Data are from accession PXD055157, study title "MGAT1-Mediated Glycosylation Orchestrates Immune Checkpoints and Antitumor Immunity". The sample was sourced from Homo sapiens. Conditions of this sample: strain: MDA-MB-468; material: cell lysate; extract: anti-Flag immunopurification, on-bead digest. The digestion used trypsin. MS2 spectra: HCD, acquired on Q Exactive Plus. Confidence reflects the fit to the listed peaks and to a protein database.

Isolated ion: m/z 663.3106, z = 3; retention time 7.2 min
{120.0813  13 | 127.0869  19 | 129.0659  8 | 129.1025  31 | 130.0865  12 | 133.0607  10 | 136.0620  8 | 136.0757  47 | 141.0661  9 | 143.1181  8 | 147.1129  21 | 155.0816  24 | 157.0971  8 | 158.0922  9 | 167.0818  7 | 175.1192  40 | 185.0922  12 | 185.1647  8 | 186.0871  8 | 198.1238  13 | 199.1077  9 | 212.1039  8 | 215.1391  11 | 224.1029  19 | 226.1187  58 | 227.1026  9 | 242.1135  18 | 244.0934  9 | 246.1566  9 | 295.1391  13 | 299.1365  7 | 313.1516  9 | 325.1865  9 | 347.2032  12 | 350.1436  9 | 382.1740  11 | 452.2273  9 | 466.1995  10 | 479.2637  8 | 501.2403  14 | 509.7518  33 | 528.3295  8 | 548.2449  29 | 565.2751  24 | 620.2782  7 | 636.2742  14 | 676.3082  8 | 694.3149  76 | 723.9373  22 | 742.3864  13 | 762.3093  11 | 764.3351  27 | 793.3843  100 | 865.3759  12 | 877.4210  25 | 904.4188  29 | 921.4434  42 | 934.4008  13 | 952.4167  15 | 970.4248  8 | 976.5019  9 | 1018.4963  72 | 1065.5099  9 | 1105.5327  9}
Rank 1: GPSAGGGPGSGTSPQVEW[Dioxidation]TAR
Probability: 90%
PTMs: dioxidation on W18; Precursor error: +3.4 ppm; Backbone bonds with an ion: 12 of 20; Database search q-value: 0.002
Assigned peaks: 127.09 is a2, 129.07 is int. AG, 155.08 is b2, 157.10 is int. PS-CO, 158.09 is y1-NH3, 167.08 is int. PS-H2O, 175.12 is y1, 185.09 is int. PS, 186.09 is int. AGG, 198.12 is int. PQ-CO, 212.10 is int. GGP, 224.10 is b3-H2O, 226.12 is int. PQ, 242.11 is b3, 246.16 is y2, 295.14 is b4-H2O, 299.14 is int. GPGS, 313.15 is b4, 325.19 is int. PQV, 347.20 is y3, 501.24 is y8-NH3++, 509.75 is y8++, 548.24 is y4-NH3, 565.28 is y4, 620.28 is b9-H2O, 676.31 is y5-H2O, 694.31 is y5, 764.34 is b11-H2O, 793.38 is y6, 865.38 is b12-H2O, 904.42 is y7-NH3, 921.44 is y7, 952.42 is b13-H2O, 970.42 is b13, 1018.50 is y8, 1105.53 is y9